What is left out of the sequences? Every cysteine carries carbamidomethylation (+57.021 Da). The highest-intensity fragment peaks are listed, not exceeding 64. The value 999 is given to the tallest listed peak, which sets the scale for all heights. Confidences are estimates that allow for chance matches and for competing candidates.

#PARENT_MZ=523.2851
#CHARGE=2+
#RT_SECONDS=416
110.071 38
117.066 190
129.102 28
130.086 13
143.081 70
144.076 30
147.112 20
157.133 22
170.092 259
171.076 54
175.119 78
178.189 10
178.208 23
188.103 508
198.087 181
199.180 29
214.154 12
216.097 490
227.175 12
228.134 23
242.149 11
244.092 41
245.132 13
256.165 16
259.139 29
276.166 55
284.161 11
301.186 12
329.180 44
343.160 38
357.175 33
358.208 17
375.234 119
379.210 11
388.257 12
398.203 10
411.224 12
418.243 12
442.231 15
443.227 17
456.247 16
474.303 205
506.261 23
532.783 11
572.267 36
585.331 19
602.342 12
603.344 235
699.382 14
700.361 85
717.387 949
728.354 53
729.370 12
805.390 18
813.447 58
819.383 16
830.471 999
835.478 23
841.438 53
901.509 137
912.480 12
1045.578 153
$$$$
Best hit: SQLNEQKAK 0.65 or SQLENQKAK 0.10 or something unlisted 0.25
Two adjacent residues could be the other way round.
Precursor neutral mass: 1044.556 Da
Peak assignments (top candidate):
147.112  y1
474.303  y4
603.344  y5
717.387  y6
830.471  y7
216.097  b2
329.180  b3
443.227  b4
572.267  b5
129.102  y1-H2O
130.086  y1-NH3
585.331  y5-H2O
699.382  y6-H2O
700.361  y6-NH3
813.447  y7-NH3
198.087  b2-H2O
188.103  a2
301.186  a3
214.154  int(QL-CO)
228.134  int(LN)
242.149  int(QL)
244.092  int(NE)
357.175  int(LNE)

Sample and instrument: Protein cleavage by trypsin. Measurements were performed with Orbitrap Fusion Lumos as the instrument.